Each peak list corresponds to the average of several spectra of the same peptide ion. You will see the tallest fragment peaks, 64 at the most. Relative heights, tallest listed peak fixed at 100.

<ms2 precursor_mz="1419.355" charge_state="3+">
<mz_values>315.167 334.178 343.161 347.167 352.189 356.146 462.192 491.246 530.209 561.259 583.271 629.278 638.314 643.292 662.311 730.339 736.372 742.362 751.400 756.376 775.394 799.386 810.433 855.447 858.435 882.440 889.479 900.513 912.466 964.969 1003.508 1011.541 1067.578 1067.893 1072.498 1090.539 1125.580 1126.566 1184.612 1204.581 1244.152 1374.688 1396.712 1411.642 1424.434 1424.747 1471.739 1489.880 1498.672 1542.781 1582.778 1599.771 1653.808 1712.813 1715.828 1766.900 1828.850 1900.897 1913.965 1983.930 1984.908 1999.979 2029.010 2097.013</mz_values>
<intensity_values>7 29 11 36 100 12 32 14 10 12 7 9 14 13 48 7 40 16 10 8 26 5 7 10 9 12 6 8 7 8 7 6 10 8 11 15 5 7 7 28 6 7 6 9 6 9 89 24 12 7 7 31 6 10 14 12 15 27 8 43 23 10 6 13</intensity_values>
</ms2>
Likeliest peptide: DNLPEELN(deam)FKPVADAIFN(deam)GGLVGEN(deam)GAPGINSDIITVDGDR
Estimated confidence: moderate
Other possibilities: DN(deam)LPEELNFKPVADAIFN(deam)GGLVGEN(deam)GAPGINSDIITVDGDR - very low
The fragments leave the site open.
Peaks accounted for, assuming the first: 315.167 (a3), 343.161 (b3), 347.167 (y3), 356.146 (internal PEE), 462.192 (y4), 561.259 (y5), 662.311 (y6), 736.372 (y14²⁺), 775.394 (y7), 1003.508 (y9), 1090.539 (y10), 1204.581 (y11), 1374.688 (y13), 1471.739 (y14), 1542.781 (y15), 1582.778 (y16-NH3), 1900.897 (y19)

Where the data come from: The biological material was derived from Escherichia coli. Fragmentation method: HCD.